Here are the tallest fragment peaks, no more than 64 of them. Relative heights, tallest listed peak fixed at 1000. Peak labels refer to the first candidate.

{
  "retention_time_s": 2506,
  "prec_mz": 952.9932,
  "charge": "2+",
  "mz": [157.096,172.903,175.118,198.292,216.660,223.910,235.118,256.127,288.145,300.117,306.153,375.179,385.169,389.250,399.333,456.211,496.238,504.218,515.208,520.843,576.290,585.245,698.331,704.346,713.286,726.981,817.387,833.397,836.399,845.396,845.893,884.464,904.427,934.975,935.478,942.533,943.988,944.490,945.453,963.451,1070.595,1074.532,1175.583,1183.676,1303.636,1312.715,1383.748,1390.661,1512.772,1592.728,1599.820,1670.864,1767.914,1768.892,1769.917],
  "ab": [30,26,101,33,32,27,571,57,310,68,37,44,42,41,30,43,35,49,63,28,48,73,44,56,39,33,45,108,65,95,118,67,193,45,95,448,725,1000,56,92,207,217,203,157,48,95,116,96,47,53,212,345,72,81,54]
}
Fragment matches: 175.118 y1+ +R, 389.250 y3+ +TL, 942.533 y8+, 1070.595 y9+ +Q, 1183.676 y10+ +I, 1312.715 y11+ +E, 1383.748 y12+ +A, 1599.820 y14+ +SE, 1670.864 y15+ +A, 1767.914 y16+ +P, 884.464 y16++, 235.118 b2+ +HP, 306.153 b3+ +A, 963.451 b9+, 288.145 b3-H2O+, 375.179 b4-H2O+, 504.218 b5-H2O+, 817.387 b8-H2O+, 943.988 parent-H2O++, 944.490 parent-NH3++, 256.127 int(PAS), 385.169 int(PASE), 456.211 int(PASEA), 585.245 int(PASEAE)
Top hit: HPASEAEIQPQTQVTLR - 99%
Mods: none | Formula: C81H133N25O28 | Calculated mass: 1903.9752 Da | Mass error: -1.8 ppm | Intensity explained: 70% | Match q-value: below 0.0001 | Taxon: Homo sapiens | Precursor neutral mass: 1903.972 Da

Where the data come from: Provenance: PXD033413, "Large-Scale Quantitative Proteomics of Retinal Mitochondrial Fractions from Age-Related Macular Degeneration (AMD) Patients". Taxonomy: Homo sapiens. Sample conditions: material: retinal pigment epithelium, organelle-enriched fraction; clinical group: no AMD (Minnesota Grading System stage 1). Proteins were subjected to digestion with trypsin. Mass spectrometer used: Orbitrap Fusion Lumos.